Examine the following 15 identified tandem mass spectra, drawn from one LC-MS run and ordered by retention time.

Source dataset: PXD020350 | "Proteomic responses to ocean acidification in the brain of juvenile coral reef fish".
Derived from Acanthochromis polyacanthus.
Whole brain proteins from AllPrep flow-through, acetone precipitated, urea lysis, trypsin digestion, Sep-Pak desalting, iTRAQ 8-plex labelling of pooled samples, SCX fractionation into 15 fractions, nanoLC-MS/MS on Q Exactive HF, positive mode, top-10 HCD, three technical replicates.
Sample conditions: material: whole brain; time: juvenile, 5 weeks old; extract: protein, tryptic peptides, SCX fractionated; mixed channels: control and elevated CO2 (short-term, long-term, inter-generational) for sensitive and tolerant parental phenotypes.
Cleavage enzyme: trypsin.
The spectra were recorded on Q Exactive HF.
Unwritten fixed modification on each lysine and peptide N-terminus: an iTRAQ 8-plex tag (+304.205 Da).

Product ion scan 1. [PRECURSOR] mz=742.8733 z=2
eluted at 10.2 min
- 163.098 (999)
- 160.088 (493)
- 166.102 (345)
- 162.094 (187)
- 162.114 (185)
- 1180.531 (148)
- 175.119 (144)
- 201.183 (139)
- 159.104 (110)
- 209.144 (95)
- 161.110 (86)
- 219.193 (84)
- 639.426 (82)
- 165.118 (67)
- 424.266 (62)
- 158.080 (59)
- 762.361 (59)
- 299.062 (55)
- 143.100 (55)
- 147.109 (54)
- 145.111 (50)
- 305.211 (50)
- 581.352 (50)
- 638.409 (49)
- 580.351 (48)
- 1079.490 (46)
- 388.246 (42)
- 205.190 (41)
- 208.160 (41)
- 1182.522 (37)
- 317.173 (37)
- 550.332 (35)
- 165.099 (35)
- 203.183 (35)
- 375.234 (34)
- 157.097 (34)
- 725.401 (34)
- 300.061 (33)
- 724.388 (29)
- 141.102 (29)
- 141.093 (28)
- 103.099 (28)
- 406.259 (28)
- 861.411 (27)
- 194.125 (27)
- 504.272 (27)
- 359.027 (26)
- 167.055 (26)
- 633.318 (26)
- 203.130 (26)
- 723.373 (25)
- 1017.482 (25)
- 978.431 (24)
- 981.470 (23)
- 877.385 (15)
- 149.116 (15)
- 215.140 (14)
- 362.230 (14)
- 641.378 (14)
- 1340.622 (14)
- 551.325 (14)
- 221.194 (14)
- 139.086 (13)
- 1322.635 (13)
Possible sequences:
1. TTTDEEETVR (confidence 0.90)
Chemical formula: C53[13C]7H101N16[15N]O26
Error: +0.8 ppm
Explained intensity: 11%
Bond coverage: 8 of 9
Ion assignments: 175.119 [y1] | 305.211 [intact tag] | 375.234 [y3] | 406.259 [b1] | 504.272 [y4] | 580.351 [a3] | 633.318 [y5] | 723.373 [b4] | 762.361 [y6] | 877.385 [y7] | 978.431 [y8] | 981.470 [b6] | 1079.490 [y9]

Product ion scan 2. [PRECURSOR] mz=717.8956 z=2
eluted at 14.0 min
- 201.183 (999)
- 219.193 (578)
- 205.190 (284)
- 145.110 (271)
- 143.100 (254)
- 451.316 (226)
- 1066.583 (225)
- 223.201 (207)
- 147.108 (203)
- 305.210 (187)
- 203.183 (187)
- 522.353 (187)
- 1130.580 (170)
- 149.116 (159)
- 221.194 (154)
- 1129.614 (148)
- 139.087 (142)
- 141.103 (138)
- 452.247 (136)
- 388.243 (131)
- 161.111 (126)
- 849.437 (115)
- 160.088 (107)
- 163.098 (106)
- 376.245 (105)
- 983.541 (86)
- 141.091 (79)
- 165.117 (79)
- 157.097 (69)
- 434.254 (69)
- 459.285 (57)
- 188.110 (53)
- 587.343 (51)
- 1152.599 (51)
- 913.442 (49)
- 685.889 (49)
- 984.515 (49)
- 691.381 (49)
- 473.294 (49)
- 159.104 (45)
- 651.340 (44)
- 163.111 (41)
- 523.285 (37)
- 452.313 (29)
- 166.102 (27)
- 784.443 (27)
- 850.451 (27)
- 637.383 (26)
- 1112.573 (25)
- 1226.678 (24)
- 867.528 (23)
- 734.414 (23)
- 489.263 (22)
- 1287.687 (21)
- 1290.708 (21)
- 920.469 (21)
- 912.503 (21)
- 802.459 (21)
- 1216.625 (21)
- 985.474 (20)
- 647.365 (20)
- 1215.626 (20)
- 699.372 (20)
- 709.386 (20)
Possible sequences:
1. M[Oxidation]AQFDAK (confidence 0.90)
Chemical formula: C49[13C]14H103N15[15N]2O18S
Error: -2.2 ppm
Explained intensity: 19%
Bond coverage: 6 of 6
Ion assignments: 305.210 [intact tag] | 451.316 [y1] | 452.247 [b1] | 459.285 [b2-CH4SO] | 522.353 [y2] | 523.285 [b2] | 587.343 [b3-CH4SO] | 637.383 [y3] | 651.340 [b3] | 709.386 [parent-NH3(2+)] | 734.414 [b4-CH4SO] | 784.443 [y4] | 849.437 [b5-CH4SO] | 912.503 [y5] | 913.442 [b5] | 920.469 [b6-CH4SO] | 983.541 [y6]

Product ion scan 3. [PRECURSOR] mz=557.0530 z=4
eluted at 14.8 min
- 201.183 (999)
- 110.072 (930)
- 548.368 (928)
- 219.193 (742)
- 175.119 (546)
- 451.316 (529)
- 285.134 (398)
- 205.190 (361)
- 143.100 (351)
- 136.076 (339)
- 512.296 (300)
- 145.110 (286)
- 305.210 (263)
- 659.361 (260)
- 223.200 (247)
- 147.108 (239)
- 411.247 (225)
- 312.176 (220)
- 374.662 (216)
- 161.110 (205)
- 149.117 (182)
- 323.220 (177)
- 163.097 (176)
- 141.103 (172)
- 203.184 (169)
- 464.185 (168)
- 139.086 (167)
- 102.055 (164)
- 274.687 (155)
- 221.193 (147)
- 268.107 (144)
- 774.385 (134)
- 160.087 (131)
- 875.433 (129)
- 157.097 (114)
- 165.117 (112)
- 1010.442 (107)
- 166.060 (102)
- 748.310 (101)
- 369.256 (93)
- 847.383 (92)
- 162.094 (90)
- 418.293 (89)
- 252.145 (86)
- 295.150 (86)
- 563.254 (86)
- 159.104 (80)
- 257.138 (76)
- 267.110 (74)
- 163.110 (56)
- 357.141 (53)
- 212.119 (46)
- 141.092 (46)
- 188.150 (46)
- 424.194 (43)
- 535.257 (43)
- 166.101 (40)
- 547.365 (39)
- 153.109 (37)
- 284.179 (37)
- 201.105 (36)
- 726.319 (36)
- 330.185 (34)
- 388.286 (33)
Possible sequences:
1. KHEAFETDFTVHR (confidence 0.99)
Chemical formula: C86[13C]14H153N27[15N]2O28
Error: -1.0 ppm
Explained intensity: 26%
Bond coverage: 8 of 12
Ion assignments: 102.055 [imm(E)] | 110.072 [imm(H)] | 175.119 [y1] | 295.150 [y2-NH3] | 305.210 [intact tag] | 312.176 [y2] | 330.185 [y5(2+)] | 369.256 [b1(2+)] | 411.247 [y3] | 512.296 [y4] | 659.361 [y5] | 774.385 [y6] | 875.433 [y7]

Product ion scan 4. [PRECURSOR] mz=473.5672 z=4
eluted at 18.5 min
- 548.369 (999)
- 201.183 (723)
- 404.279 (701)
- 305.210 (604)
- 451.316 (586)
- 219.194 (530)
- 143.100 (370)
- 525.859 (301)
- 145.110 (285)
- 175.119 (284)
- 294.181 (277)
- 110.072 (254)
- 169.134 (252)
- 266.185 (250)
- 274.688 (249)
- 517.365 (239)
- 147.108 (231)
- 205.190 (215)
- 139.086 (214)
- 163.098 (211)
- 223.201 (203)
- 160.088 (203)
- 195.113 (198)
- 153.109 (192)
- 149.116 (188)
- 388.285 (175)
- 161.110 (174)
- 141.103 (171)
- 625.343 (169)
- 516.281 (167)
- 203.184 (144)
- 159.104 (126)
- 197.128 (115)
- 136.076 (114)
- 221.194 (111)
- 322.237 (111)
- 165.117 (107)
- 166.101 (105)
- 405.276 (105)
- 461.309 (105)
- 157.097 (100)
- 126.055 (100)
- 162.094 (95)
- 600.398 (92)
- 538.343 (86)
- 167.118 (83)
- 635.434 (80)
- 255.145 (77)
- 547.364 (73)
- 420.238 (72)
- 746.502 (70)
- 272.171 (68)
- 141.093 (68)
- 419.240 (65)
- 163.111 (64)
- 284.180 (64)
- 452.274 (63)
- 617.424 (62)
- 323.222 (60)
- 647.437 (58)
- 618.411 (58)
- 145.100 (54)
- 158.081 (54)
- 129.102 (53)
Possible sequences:
1. VITKPPVPK (confidence 0.99)
Chemical formula: C68[13C]21H155N20[15N]3O20
Error: -2.0 ppm
Explained intensity: 33%
Bond coverage: 7 of 8
Ion assignments: 274.688 [y2(2+)] | 294.181 [PPV internal] | 305.210 [intact tag] | 404.279 [b1] | 451.316 [y1] | 517.365 [b2] | 525.859 [b4(2+)] | 548.369 [y2] | 600.398 [b3-H2O] | 618.411 [b3] | 647.437 [y3]

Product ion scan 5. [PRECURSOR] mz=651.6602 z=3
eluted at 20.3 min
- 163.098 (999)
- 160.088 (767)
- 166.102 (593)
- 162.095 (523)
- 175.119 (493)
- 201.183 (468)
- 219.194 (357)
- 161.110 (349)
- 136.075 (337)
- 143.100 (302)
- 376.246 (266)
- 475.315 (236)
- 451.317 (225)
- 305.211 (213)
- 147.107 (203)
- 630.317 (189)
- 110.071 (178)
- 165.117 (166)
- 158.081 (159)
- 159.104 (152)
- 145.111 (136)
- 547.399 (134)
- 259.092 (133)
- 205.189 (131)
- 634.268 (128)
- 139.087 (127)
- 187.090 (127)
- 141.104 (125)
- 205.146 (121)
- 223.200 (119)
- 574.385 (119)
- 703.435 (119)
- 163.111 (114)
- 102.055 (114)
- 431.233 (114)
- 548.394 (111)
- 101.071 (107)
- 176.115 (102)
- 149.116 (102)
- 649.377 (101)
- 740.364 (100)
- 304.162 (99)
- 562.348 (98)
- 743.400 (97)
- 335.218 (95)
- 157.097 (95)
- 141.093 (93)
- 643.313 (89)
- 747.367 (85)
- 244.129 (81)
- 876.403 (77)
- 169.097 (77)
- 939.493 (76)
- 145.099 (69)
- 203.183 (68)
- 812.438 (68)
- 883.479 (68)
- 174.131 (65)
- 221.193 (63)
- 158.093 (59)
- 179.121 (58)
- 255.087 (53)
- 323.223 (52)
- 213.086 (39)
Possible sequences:
1. AVVETSDAELSNEER (confidence 0.90)
Chemical formula: C73[13C]7H133N22[15N]O33
Error: -2.7 ppm
Explained intensity: 18%
Bond coverage: 9 of 14
Ion assignments: 102.055 [imm(E)] | 158.093 [y1-NH3] | 175.119 [y1] | 304.162 [y2] | 305.211 [intact tag] | 376.246 [b1] | 475.315 [b2] | 574.385 [b3] | 634.268 [y5] | 703.435 [b4] | 747.367 [y6] | 876.403 [y7]

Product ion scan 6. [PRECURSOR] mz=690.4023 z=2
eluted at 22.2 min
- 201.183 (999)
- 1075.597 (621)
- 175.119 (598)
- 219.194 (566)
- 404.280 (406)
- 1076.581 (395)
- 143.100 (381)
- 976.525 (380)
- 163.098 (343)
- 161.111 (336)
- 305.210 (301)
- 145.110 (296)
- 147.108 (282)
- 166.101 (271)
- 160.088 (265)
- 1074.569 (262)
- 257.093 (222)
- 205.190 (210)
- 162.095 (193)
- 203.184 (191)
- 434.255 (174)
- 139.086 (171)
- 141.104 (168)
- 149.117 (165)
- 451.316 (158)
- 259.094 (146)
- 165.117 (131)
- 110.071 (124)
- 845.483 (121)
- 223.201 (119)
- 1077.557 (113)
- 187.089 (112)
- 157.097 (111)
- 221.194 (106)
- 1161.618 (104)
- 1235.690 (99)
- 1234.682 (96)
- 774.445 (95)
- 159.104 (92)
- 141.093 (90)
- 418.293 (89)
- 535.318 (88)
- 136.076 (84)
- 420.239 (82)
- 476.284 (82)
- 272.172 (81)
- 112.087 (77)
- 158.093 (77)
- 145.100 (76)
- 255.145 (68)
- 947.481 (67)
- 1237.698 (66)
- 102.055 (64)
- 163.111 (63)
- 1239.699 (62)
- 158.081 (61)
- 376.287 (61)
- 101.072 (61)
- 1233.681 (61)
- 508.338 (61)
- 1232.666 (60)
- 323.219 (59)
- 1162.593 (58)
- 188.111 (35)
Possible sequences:
1. VMATSGVAAIR (confidence 0.90)
Chemical formula: C52[13C]7H106N17[15N]O17S
Error: -0.6 ppm
Explained intensity: 19%
Bond coverage: 4 of 10
Ion assignments: 112.087 [imm(R-NH3)] | 158.093 [y1-NH3] | 175.119 [y1] | 305.210 [intact tag] | 376.287 [a1] | 404.280 [b1] | 535.318 [b2] | 774.445 [y8] | 845.483 [y9] | 976.525 [y10]

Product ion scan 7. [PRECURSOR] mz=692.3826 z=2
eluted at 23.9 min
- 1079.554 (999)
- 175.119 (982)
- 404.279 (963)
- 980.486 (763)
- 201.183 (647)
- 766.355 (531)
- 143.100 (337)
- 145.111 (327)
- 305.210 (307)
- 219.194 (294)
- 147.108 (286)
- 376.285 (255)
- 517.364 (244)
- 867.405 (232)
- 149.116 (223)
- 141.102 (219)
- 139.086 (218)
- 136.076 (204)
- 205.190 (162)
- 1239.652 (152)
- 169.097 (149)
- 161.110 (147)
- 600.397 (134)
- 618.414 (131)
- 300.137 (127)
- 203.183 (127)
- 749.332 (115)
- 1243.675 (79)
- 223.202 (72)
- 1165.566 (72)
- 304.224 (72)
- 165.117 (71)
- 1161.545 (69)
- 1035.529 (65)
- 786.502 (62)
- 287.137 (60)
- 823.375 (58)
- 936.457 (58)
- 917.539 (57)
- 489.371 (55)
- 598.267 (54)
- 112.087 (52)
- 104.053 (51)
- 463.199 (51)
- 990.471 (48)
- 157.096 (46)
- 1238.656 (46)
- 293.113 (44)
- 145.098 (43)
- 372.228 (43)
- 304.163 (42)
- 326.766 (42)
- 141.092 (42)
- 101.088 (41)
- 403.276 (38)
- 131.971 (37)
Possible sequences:
1. VLTPAMYER (confidence 0.99)
Chemical formula: C55[13C]7H102N15[15N]O17S
Error: -2.0 ppm
Explained intensity: 54%
Bond coverage: 7 of 8
Ion assignments: 104.053 [imm(M)] | 112.087 [imm(R-NH3)] | 136.076 [imm(Y)] | 141.102 [PA-CO internal] | 169.097 [PA internal] | 175.119 [y1] | 287.137 [y2-NH3] | 293.113 [YE internal] | 300.137 [PAM internal] | 304.163 [y2] | 305.210 [intact tag] | 376.285 [a1] | 404.279 [b1] | 463.199 [PAMY internal] | 489.371 [a2] | 517.364 [b2] | 598.267 [y4] | 600.397 [b3-H2O] | 618.414 [b3] | 749.332 [y6-NH3] | 766.355 [y6] | 786.502 [b5] | 867.405 [y7] | 917.539 [b6] | 980.486 [y8]

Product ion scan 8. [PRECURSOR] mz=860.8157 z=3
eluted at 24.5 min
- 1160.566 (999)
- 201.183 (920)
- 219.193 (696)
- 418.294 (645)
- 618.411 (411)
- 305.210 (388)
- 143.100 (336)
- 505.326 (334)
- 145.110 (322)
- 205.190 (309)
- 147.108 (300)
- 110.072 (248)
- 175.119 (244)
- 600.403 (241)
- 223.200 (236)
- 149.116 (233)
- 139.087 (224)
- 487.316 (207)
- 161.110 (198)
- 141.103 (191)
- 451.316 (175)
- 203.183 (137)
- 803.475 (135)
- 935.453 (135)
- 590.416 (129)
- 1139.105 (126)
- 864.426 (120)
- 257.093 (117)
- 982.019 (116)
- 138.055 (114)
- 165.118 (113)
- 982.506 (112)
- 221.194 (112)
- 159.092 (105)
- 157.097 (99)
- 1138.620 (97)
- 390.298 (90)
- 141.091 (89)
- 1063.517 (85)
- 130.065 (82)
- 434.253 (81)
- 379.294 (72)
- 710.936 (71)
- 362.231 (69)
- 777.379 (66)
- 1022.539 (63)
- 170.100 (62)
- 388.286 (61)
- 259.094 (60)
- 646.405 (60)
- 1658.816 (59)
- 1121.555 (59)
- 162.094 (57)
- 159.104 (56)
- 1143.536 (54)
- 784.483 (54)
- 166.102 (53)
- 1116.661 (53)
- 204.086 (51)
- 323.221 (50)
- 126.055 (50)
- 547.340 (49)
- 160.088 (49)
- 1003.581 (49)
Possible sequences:
1. ISIPSWKPGAASGTGAAGSTR (confidence 0.90)
Chemical formula: C99[13C]14H186N32[15N]2O34
Error: -1.1 ppm
Explained intensity: 41%
Bond coverage: 9 of 20
Ion assignments: 159.092 [imm(W)] | 175.119 [y1] | 305.210 [intact tag] | 390.298 [a1] | 418.294 [b1] | 487.316 [b2-H2O] | 505.326 [b2] | 590.416 [a3] | 600.403 [b3-H2O] | 618.411 [b3] | 710.936 [b7(2+)] | 777.379 [y9] | 784.483 [b5-H2O] | 803.475 [PSWK internal] | 864.426 [y10] | 935.453 [y11] | 982.019 [y18(2+)] | 1063.517 [y13] | 1143.536 [y14-NH3] | 1160.566 [y14]

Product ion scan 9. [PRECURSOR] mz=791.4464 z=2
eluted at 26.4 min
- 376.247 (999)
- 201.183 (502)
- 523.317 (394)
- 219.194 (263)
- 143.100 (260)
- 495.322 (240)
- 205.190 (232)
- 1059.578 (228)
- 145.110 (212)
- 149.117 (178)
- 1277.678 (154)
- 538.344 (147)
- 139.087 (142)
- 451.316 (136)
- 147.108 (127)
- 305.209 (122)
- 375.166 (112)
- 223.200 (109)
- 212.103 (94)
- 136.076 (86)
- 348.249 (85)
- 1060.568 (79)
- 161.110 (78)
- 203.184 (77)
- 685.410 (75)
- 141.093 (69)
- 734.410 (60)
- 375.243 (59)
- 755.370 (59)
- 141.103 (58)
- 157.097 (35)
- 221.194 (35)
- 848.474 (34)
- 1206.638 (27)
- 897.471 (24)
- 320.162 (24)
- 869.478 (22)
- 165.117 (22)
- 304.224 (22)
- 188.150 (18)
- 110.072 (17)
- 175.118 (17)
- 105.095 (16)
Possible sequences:
1. AFPNYFSK (confidence 0.99)
Chemical formula: C62[13C]14H112N16[15N]2O18
Error: -1.9 ppm
Explained intensity: 50%
Bond coverage: 6 of 7
Ion assignments: 136.076 [imm(Y)] | 212.103 [PN internal] | 305.209 [intact tag] | 348.249 [a1] | 375.166 [PNY internal] | 376.247 [b1] | 451.316 [y1] | 495.322 [a2] | 523.317 [b2] | 538.344 [y2] | 685.410 [y3] | 734.410 [b4] | 848.474 [y4] | 869.478 [a5] | 897.471 [b5] | 1059.578 [y6] | 1206.638 [y7]

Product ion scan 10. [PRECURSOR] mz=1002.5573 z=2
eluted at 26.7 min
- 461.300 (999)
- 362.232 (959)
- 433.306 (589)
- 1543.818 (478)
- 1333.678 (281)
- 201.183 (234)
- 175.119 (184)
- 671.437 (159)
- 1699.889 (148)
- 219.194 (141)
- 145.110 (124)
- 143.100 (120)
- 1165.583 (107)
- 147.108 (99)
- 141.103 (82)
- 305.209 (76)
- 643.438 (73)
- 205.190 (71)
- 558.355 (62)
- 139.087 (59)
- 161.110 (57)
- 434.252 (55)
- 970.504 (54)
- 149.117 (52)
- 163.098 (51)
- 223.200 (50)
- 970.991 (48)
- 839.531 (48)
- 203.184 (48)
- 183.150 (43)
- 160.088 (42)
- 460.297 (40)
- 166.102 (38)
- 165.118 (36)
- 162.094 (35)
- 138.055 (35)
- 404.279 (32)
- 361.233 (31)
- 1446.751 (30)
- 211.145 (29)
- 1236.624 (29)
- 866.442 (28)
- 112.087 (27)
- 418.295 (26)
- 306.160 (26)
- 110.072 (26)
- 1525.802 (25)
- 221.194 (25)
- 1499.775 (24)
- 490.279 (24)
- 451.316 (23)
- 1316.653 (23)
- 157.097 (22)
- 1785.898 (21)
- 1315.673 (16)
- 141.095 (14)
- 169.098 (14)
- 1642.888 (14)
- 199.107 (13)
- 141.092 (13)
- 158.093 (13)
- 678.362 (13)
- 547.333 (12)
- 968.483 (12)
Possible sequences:
1. GVPLPAPTTSTSTAIMR (confidence 0.99)
Chemical formula: C80[13C]7H150N23[15N]O27S
Error: -1.4 ppm
Explained intensity: 68%
Bond coverage: 11 of 16
Ion assignments: 112.087 [imm(R-NH3)] | 141.103 [PA-CO internal] | 158.093 [y1-NH3] | 169.098 [PA internal] | 175.119 [y1] | 183.150 [PL-CO internal] | 199.107 [PT internal] | 211.145 [PL internal] | 306.160 [y2] | 362.232 [b1] | 433.306 [a2] | 461.300 [b2] | 490.279 [y4] | 558.355 [b3] | 671.437 [b4] | 678.362 [y6] | 839.531 [b6] | 866.442 [y8] | 1165.583 [y11] | 1236.624 [y12] | 1315.673 [y13-H2O] | 1316.653 [y13-NH3] | 1333.678 [y13] | 1446.751 [y14] | 1525.802 [y15-H2O] | 1543.818 [y15] | 1642.888 [y16]

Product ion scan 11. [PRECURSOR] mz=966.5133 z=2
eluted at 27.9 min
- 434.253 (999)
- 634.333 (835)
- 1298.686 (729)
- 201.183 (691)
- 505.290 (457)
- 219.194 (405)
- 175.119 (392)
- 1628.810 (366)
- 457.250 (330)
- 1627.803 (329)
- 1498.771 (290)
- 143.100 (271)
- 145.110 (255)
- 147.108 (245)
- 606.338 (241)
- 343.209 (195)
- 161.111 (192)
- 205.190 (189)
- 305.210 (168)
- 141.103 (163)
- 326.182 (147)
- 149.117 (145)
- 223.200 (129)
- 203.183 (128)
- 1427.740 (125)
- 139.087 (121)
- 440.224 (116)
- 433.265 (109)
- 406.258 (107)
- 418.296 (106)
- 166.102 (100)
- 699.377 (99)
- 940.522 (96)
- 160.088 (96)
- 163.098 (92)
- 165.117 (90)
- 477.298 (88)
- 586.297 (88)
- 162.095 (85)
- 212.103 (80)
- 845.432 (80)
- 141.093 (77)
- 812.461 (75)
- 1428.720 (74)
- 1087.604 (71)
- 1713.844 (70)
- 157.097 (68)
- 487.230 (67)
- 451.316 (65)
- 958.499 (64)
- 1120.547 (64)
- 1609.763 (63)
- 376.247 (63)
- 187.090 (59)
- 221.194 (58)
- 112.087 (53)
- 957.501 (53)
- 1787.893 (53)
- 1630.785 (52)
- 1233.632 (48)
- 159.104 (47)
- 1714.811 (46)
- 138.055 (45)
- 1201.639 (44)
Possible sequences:
1. EAEPNFQLLENPAR (confidence 0.99)
Chemical formula: C78[13C]7H134N23[15N]O27
Error: +3.4 ppm
Explained intensity: 53%
Bond coverage: 12 of 13
Ion assignments: 112.087 [imm(R-NH3)] | 175.119 [y1] | 212.103 [PN internal] | 326.182 [y3-NH3] | 343.209 [y3] | 406.258 [a1] | 434.253 [b1] | 440.224 [y4-NH3] | 457.250 [y4] | 477.298 [a2] | 487.230 [PNFQ internal] | 505.290 [b2] | 586.297 [y5] | 606.338 [a3] | 634.333 [b3] | 699.377 [y6] | 812.461 [y7] | 845.432 [b5] | 940.522 [y8] | 957.501 [parent-H2O(2+)] | 1087.604 [y9] | 1120.547 [b7] | 1201.639 [y10] | 1233.632 [b8] | 1298.686 [y11] | 1427.740 [y12] | 1498.771 [y13]

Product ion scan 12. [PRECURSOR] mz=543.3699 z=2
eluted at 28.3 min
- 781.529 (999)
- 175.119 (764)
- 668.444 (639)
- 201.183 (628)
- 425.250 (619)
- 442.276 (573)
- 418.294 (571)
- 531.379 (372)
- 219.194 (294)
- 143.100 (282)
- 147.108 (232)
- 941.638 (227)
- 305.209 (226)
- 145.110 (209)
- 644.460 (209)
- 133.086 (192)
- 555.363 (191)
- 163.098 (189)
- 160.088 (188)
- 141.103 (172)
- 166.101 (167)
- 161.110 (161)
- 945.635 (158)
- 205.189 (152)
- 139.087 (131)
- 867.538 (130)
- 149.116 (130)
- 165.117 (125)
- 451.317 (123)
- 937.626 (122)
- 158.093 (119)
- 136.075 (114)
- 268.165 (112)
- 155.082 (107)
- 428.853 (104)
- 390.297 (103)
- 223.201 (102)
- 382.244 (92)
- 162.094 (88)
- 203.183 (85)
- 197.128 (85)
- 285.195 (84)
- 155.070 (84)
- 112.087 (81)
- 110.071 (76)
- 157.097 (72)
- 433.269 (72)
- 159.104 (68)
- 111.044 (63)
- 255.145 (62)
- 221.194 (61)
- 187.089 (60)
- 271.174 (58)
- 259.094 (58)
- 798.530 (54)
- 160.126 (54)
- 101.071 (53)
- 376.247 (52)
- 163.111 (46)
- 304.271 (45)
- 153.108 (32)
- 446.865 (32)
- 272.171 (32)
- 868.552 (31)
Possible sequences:
1. ILIPGIR (confidence 0.95)
Chemical formula: C44[13C]7H92N13[15N]O11
Error: -2.1 ppm
Explained intensity: 38%
Bond coverage: 5 of 6
Ion assignments: 112.087 [imm(R-NH3)] | 158.093 [y1-NH3] | 175.119 [y1] | 268.165 [IPG internal] | 271.174 [y2-NH3] | 390.297 [a1] | 418.294 [b1] | 425.250 [y4-NH3] | 442.276 [y4] | 531.379 [b2] | 555.363 [y5] | 644.460 [b3] | 668.444 [y6] | 798.530 [b5]

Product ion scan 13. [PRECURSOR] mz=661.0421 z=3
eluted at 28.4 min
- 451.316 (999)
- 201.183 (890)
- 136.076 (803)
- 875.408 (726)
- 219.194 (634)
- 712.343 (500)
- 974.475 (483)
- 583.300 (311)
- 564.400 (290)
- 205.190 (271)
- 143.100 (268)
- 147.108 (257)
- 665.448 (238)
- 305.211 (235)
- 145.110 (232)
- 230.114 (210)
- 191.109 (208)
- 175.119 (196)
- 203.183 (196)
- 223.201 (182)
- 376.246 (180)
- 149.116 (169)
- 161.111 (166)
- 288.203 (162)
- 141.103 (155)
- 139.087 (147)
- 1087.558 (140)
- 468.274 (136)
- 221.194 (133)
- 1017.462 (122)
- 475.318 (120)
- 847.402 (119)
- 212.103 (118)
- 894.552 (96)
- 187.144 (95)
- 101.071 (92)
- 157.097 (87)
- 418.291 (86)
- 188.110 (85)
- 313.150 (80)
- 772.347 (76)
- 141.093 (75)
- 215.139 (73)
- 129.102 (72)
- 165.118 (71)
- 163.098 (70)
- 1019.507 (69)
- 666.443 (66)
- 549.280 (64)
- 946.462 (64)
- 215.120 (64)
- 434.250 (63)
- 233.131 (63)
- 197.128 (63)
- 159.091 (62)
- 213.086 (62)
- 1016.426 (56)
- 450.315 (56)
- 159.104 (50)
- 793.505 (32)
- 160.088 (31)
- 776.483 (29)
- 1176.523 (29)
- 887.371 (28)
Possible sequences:
1. YDEYVLTQTIK (confidence 0.99)
Chemical formula: C77[13C]14H145N19[15N]2O27
Error: +0.8 ppm
Explained intensity: 43%
Bond coverage: 10 of 10
Ion assignments: 101.071 [imm(Q)] | 136.076 [imm(Y)] | 305.211 [intact tag] | 451.316 [y1] | 468.274 [b1] | 564.400 [y2] | 583.300 [b2] | 665.448 [y3] | 712.343 [b3] | 776.483 [y4-NH3] | 793.505 [y4] | 875.408 [b4] | 894.552 [y5] | 974.475 [b5] | 1087.558 [b6]

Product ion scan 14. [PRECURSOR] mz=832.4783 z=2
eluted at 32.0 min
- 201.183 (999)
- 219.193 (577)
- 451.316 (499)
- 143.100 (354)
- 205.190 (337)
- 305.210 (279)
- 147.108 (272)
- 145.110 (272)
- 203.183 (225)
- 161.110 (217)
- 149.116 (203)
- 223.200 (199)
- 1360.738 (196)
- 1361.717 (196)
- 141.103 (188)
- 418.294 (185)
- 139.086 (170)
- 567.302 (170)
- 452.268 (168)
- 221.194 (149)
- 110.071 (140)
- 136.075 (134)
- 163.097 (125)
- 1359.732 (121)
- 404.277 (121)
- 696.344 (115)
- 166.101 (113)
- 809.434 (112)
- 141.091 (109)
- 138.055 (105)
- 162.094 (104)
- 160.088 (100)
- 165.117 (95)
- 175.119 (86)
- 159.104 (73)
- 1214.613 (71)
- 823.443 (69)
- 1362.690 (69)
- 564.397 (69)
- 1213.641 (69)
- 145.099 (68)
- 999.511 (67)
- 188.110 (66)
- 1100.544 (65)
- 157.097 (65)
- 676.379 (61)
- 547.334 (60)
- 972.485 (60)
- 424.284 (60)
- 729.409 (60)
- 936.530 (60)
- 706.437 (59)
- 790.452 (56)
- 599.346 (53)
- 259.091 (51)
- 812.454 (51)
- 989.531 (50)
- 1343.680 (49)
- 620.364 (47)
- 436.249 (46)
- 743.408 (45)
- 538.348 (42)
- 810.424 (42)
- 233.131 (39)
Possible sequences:
1. FDELYQLK (confidence 0.90)
Chemical formula: C64[13C]14H122N16[15N]2O21
Error: -1.3 ppm
Explained intensity: 20%
Bond coverage: 7 of 7
Ion assignments: 136.075 [imm(Y)] | 305.210 [intact tag] | 424.284 [a1] | 451.316 [y1] | 452.268 [b1] | 564.397 [y2] | 567.302 [b2] | 696.344 [b3] | 809.434 [b4] | 972.485 [b5] | 1100.544 [b6] | 1213.641 [b7]

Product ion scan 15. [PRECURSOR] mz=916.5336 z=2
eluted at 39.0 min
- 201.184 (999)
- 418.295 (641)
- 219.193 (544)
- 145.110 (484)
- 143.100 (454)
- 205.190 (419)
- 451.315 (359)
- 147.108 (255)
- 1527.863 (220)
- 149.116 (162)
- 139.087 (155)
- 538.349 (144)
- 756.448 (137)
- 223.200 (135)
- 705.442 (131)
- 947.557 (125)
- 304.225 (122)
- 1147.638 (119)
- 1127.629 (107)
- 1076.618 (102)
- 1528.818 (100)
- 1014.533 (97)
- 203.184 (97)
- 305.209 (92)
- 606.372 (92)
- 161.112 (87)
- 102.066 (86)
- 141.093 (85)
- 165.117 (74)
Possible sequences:
1. LTSVLEEAFSK (confidence 0.99)
Chemical formula: C69[13C]14H138N18[15N]2O25
Error: -1.4 ppm
Explained intensity: 32%
Bond coverage: 9 of 10
Ion assignments: 305.209 [intact tag] | 418.295 [b1] | 451.315 [y1] | 538.349 [y2] | 606.372 [b3] | 705.442 [b4] | 756.448 [y4] | 947.557 [b6] | 1014.533 [y6] | 1076.618 [b7] | 1127.629 [y7] | 1147.638 [b8]